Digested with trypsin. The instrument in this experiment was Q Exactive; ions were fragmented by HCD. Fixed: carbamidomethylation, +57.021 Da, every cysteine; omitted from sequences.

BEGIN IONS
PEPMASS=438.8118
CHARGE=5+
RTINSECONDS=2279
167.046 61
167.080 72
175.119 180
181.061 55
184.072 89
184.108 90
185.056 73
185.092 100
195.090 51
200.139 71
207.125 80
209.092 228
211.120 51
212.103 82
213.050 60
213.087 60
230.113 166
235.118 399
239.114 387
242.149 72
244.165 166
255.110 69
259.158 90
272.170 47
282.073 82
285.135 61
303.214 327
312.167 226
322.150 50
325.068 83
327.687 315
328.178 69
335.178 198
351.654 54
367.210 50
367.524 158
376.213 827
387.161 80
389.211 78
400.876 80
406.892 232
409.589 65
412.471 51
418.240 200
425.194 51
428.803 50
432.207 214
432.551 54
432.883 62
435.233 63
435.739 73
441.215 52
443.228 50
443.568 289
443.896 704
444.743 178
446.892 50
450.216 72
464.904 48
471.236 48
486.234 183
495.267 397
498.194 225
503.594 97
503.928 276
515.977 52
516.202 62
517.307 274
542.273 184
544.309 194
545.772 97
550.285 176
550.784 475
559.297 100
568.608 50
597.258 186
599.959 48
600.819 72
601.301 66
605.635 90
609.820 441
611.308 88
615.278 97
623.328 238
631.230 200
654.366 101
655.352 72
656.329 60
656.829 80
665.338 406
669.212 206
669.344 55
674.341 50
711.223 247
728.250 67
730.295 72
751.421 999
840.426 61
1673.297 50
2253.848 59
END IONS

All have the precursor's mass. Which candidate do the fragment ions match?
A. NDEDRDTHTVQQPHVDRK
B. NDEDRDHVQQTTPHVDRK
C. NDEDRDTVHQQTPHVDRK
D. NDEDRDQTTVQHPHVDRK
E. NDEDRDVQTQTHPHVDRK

Which one? E, NDEDRDVQTQTHPHVDRK. Ion types: b and y; matched: 9 for A, 9 for B, 10 for C, 10 for D and 13 for E.

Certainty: confident
Peak labels:
213.050	b2-NH3
259.158	y4^2
303.214	y2
327.687	y5^2
367.210	y6-H2O^2
376.213	y6^2
387.161	internal-DRD
418.240	y3
435.739	y7-H2O^2
444.743	y7^2
495.267	y8^2
516.202	internal-DEDR
517.307	y4
550.285	y9-H2O^2
550.784	y9-NH3^2
559.297	y9^2
600.819	y10-H2O^2
601.301	y10-NH3^2
609.820	y10^2
611.308	y15^3
654.366	y5
665.338	y11-NH3^2
728.250	b6-NH3
751.421	y6